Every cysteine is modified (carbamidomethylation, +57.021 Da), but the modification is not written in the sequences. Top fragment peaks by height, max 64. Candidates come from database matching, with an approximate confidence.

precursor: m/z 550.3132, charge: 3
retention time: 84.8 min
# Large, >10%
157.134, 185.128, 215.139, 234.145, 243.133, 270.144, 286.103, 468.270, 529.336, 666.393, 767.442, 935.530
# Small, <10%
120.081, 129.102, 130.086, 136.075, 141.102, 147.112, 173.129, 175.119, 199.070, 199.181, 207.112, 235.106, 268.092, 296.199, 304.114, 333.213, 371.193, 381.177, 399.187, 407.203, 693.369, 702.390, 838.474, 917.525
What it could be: {"ALLESSLPATHPVVSK": "high, 99%"}
Modified residues: none; Monoisotopic mass: 1647.9196 Da; Share of listed intensity explained: 86%; Bonds covered: 9 of 15; Observed mass: 1647.918 Da; Stretches of unproven order: A1-L2, L3-L7, P12-V13
Peaks accounted for:
mz,ion
129.102,y1-H2O
130.086,y1-NH3
147.112,y1
157.134,a2
185.128,b2
215.139,LE-CO internal
234.145,y2
243.133,LE internal
270.144,PAT internal
286.103,ESS-H2O internal
296.199,PVV internal
304.114,ESS internal
333.213,y3
407.203,PATH internal
468.270,y9++
529.336,y5
666.393,y6
767.442,y7
838.474,y8
917.525,y9-H2O
935.530,y9

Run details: Cleavage enzyme: trypsin. The data come from Q Exactive Plus.